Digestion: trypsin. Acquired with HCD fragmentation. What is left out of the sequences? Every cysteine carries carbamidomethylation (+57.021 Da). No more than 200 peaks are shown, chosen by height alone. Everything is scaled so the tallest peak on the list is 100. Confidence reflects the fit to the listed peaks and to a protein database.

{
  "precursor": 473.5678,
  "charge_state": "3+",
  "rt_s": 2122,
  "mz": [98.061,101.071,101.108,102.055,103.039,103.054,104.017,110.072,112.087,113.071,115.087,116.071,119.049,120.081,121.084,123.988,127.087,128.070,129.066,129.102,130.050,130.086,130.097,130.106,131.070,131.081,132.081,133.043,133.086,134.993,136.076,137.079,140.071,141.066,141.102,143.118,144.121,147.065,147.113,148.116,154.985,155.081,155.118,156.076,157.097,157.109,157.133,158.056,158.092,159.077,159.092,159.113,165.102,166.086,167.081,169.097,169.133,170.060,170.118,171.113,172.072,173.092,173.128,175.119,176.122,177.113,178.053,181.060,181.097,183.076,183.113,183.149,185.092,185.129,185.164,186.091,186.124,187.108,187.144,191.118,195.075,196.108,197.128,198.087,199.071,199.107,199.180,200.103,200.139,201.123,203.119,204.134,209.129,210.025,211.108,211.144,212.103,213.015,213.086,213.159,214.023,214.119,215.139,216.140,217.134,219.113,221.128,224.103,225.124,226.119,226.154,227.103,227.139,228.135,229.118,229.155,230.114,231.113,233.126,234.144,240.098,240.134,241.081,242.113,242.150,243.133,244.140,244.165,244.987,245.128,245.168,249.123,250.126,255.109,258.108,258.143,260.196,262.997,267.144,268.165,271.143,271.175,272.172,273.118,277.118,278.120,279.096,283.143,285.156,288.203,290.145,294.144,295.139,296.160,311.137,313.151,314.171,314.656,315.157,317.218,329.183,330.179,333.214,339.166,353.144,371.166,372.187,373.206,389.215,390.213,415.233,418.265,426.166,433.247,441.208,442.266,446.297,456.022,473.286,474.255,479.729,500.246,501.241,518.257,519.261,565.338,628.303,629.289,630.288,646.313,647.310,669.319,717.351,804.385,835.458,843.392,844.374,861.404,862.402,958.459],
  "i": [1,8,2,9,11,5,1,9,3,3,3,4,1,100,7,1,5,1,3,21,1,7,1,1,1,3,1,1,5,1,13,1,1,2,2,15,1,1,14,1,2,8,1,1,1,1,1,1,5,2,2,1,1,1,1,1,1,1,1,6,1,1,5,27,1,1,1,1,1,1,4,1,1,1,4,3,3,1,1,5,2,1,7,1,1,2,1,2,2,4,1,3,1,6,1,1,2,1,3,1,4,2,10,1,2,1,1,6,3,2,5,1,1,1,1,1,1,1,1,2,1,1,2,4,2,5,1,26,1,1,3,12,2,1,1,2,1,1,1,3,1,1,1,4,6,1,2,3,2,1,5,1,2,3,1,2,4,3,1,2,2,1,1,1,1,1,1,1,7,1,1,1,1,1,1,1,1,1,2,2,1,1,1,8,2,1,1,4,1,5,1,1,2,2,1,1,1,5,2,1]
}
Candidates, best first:
1. ELAFPGSAQEVDR (near certain)
Molecular formula: C61H95N17O22
Precursor error: -1.5 ppm
Share of listed intensity explained: 40%
Bond coverage: 11 of 12
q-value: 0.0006
Assigned peaks:
- immonium Q, 101.071
- a1+, 102.055
- immonium R-NH3, 112.087
- immonium F, 120.081
- immonium F M+1, 121.084
- y1-H2O+, 157.109
- y1-NH3+, 158.092
- y1+, 175.119
- y1+ M+1, 176.122
- a2+, 215.139
- a2+ M+1, 216.140
- int PGS-H2O, 224.103
- b2-H2O+, 225.124
- int PGS, 242.113
- b2+, 243.133
- y2-NH3+, 273.118
- y2+, 290.145
- b3-H2O+, 296.160
- int PGSA, 313.151
- b3+, 314.171
- y5-H2O++, 314.656
- y5-H2O++ M+1, 315.157
- y3-NH3+, 372.187
- y3+, 389.215
- int PGSAQ, 441.208
- y9++, 479.729
- y4-H2O+, 500.246
- y4+, 518.257
- y4+ M+1, 519.261
- y5-H2O+, 628.303
- y5-NH3+, 629.289
- y5-NH3+ M+1, 630.288
- y5+, 646.313
- y6+, 717.351
- y7+, 804.385
- y8-H2O+, 843.392
- y8-NH3+, 844.374
- y8+, 861.404
- y8+ M+1, 862.402
- y9+, 958.459